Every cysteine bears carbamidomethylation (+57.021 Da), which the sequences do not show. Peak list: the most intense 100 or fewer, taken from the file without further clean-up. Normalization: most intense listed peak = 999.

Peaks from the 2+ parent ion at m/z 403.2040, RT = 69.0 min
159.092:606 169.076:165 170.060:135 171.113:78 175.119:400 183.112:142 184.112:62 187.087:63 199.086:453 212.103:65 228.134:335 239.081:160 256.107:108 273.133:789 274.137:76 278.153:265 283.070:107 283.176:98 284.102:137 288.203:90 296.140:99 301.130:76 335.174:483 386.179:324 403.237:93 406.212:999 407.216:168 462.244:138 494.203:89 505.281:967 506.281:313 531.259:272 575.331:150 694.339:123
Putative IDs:
1. NWVAGMK | 0.98
Mods: none
Formula: C36H56N10O9S
Precursor error: -2.2 ppm
Intensity explained: 61%
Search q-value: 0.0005
Protein match: D-2-hydroxyglutarate dehydrogenase (PA0317, Q9I6H4)
Organism: Pseudomonas aeruginosa
Observed mass: 804.393 Da
Assigned peaks: 406.212 y4, 505.281 y5, 273.133 a2, 159.092 imm W, 335.174 y3, 228.134 VAG internal, 506.281 y5 isotope, 278.153 y2, 407.216 y4 isotope, 284.102 b2-NH3, 171.113 VA internal, 301.130 b2, 274.137 a2 isotope

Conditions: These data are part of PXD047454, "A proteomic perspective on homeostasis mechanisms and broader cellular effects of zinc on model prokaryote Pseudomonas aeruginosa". Sample organism: Pseudomonas aeruginosa PAO1. Recorded for this sample: material: cells; medium: M9 minimal medium; time: 16 h (mid-log phase). Digestion of the proteins employed trypsin. The instrument in this experiment was Q Exactive.